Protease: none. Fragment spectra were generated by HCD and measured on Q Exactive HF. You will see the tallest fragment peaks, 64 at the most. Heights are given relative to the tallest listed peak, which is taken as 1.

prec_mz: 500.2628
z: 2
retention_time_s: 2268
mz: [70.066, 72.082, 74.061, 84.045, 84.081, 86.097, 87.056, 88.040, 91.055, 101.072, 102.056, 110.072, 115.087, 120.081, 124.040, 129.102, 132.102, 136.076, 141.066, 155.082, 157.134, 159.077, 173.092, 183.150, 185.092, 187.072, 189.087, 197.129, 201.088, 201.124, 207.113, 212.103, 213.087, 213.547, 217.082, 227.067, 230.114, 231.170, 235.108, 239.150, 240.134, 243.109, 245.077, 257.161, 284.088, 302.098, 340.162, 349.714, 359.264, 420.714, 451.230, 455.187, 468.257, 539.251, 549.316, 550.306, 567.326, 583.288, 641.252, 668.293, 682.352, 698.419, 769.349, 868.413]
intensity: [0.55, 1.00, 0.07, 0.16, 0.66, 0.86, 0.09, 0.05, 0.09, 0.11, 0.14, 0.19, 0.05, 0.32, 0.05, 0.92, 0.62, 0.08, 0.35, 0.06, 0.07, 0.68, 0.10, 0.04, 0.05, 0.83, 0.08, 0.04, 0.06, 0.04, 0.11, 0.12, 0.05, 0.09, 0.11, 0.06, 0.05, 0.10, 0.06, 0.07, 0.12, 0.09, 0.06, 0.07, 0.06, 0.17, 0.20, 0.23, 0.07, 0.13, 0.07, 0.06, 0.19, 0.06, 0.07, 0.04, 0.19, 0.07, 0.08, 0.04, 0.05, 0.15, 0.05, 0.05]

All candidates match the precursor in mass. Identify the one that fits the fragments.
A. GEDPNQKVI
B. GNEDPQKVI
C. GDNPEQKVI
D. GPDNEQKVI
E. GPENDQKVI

It is A, GEDPNQKVI. Matched ions (b and y): 10 for A, 6 for B, 6 for C, 7 for D and 7 for E.

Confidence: 99%
Peaks accounted for:
m/z 70.07: imm. P
m/z 72.08: imm. V
m/z 84.05: imm. E-18
m/z 84.08: imm. K-17
m/z 86.10: imm. L/I
m/z 87.06: imm. N
m/z 88.04: imm. D
m/z 101.07: imm. Q
m/z 102.06: imm. E
m/z 132.10: y1
m/z 159.08: a2
m/z 185.09: internal DP-28
m/z 187.07: b2
m/z 212.10: internal PN
m/z 213.09: internal DP
m/z 217.08: internal ED-28
m/z 227.07: internal ED-18
m/z 231.17: y2
m/z 243.11: internal NQ
m/z 245.08: internal ED
m/z 257.16: internal QK
m/z 284.09: b3-18
m/z 302.10: b3
m/z 340.16: internal PNQ
m/z 349.71: y6^2+
m/z 359.26: y3
m/z 455.19: internal DPNQ
m/z 468.26: internal PNQK
m/z 567.33: internal PNQKV
m/z 641.25: b6
m/z 698.42: y6
m/z 769.35: b7
m/z 868.41: b8